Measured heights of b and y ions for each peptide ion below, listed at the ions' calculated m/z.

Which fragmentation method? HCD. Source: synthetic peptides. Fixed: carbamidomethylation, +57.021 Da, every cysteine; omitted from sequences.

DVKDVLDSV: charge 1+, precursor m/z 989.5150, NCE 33
-----
* 205.118	40 <y2>
* 215.103	170 <b2>
* 343.198	400 <b3>
* 458.225	999 <b4>
* 557.293	599 <b5>
* 670.377	190 <b6>
* 775.420	170 <y7>
* 785.404	150 <b7>
* 872.436	60 <b8>
* 874.488	30 <y8>
-----

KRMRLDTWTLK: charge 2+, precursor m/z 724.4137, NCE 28
-----
* 147.113	40 <y1>
* 260.197	40 <y2>
* 361.245	30 <y3>
* 400.732	80 <b6 2+>
* 544.295	20 <b8 2+>
* 547.324	20 <y4>
* 594.819	70 <b9 2+>
* 648.372	240 <y5>
* 651.361	190 <b10 2+>
* 660.366	999 <y10 2+>
* 800.456	210 <b6>
* 1163.624	40 <y9>
-----

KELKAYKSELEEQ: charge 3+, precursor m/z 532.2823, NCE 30
-----
* 147.076	999 <y1>
* 258.145	40 <b2>
* 276.119	80 <y2>
* 371.229	100 <b3>
* 431.263	50 <b7 2+>
* 499.324	90 <b4>
* 539.301	80 <b9 2+>
* 570.361	40 <b5>
* 595.843	220 <b10 2+>
* 660.364	480 <b11 2+>
* 669.351	20 <y11 2+>
* 724.885	509 <b12 2+>
* 733.424	110 <b6>
* 861.519	30 <b7>
* 1077.594	20 <b9>
-----

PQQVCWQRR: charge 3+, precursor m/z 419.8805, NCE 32
-----
* 175.119	230 <y1>
* 226.119	150 <b2>
* 323.183	30 <y4 2+>
* 331.220	10 <y2>
* 354.177	50 <b3>
* 403.198	100 <y5 2+>
* 452.732	170 <y6 2+>
* 459.279	10 <y3>
* 516.761	599 <y7 2+>
* 542.261	10 <b8 2+>
* 580.791	999 <y8 2+>
* 645.358	10 <y4>
* 805.389	20 <y5>
-----

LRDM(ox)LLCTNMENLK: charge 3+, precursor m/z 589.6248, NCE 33
-----
* 147.113	100 <y1>
* 260.197	80 <y2>
* 266.631	120 <b4 2+>
* 270.192	10 <b2>
* 323.173	130 <b5 2+>
* 374.240	130 <y3>
* 379.715	50 <b6 2+>
* 385.219	60 <b3>
* 503.282	180 <y4>
* 505.226	30 <y8 2+>
* 532.255	370 <b4>
* 632.796	10 <b10 2+>
* 634.323	220 <y5>
* 645.339	999 <b5>
* 748.366	260 <y6>
* 754.339	20 <b12 2+>
* 758.423	400 <b6>
* 849.413	330 <y7>
* 918.454	70 <b7>
* 1009.444	330 <y8>
* 1019.501	20 <b8>
* 1122.528	20 <y9>
* 1133.544	20 <b9>
-----

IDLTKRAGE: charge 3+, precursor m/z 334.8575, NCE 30
-----
* 148.060	80 <y1>
* 205.082	30 <y2>
* 229.118	170 <b2>
* 331.185	340 <y6 2+>
* 387.727	160 <y7 2+>
* 432.220	190 <y4>
* 445.241	330 <y8 2+>
* 560.315	430 <y5>
* 661.363	999 <y6>
-----

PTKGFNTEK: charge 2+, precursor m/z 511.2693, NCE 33
-----
* 147.113	260 <y1>
* 199.108	220 <b2>
* 276.155	90 <y2>
* 327.203	70 <b3>
* 373.695	20 <b7 2+>
* 377.203	150 <y3>
* 384.224	30 <b4>
* 412.219	170 <y7 2+>
* 462.743	150 <y8 2+>
* 491.246	180 <y4>
* 531.293	30 <b5>
* 638.314	130 <y5>
* 645.336	40 <b6>
* 695.336	999 <y6>
* 746.383	40 <b7>
* 823.431	709 <y7>
* 875.426	50 <b8>
* 924.479	619 <y8>
-----

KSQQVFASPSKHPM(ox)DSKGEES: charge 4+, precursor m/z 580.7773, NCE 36
-----
* 106.050	90 <y1>
* 216.134	110 <b2>
* 235.092	40 <y2>
* 236.629	90 <b4 2+>
* 286.164	190 <b5 2+>
* 344.193	50 <b3>
* 359.698	190 <b6 2+>
* 395.216	90 <b7 2+>
* 421.157	10 <y4>
* 438.732	60 <b8 2+>
* 472.251	559 <b4>
* 482.217	500 <y13 3+>
* 498.203	589 <y9 2+>
* 511.228	240 <y14 3+>
* 534.907	30 <y15 3+>
* 549.251	40 <y5>
* 566.732	60 <y10 2+>
* 571.320	999 <b5>
* 583.930	80 <y16 3+>
* 616.953	10 <y17 3+>
* 630.780	40 <y11 2+>
* 636.284	120 <y6>
* 663.352	50 <b12 2+>
* 674.296	150 <y12 2+>
* 718.388	280 <b6>
* 722.822	949 <y13 2+>
* 731.336	40 <y20 3+>
* 751.310	40 <y7>
* 766.338	460 <y14 2+>
* 789.425	200 <b7>
* 801.857	430 <y15 2+>
* 875.391	170 <y16 2+>
* 898.346	20 <y8>
* 924.925	20 <y17 2+>
* 995.399	140 <y9>
* 1132.458	30 <y10>
* 1188.637	10 <b11>
-----

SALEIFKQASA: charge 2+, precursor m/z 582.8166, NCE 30
-----
* 159.076	590 <b2>
* 177.087	500 <y2>
* 272.160	636 <b3>
* 376.183	91 <y4>
* 395.229	318 <b7 2+>
* 401.203	818 <b4>
* 459.258	91 <b8 2+>
* 494.777	91 <b9 2+>
* 504.278	454 <y5>
* 514.287	136 <b5>
* 651.346	999 <y6>
* 661.356	91 <b6>
* 764.430	681 <y7>
* 893.473	590 <y8>
* 988.546	227 <b9>
* 1006.557	91 <y9>
-----

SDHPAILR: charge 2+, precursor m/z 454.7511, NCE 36
-----
* 175.119	180 <y1>
* 285.192	50 <y5 2+>
* 288.203	30 <y2>
* 340.125	120 <b3>
* 353.722	30 <y6 2+>
* 401.287	50 <y3>
* 472.324	130 <y4>
* 508.215	20 <b5>
* 569.377	999 <y5>
* 706.436	20 <y6>
-----

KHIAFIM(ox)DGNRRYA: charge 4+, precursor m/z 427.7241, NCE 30
-----
* 225.645	50 <b4 2+>
* 266.161	120 <b2>
* 299.179	50 <b5 2+>
* 333.487	10 <y8 3+>
* 355.721	20 <b6 2+>
* 368.696	420 <y6 2+>
* 371.182	70 <y9 3+>
* 379.245	110 <b3>
* 409.219	10 <y3>
* 420.205	40 <y10 3+>
* 426.210	290 <y7 2+>
* 450.282	110 <b4>
* 499.727	999 <y8 2+>
* 527.265	20 <y13 3+>
* 556.269	410 <y9 2+>
* 597.351	180 <b5>
* 629.803	250 <y10 2+>
* 665.322	80 <y11 2+>
* 710.435	20 <b6>
-----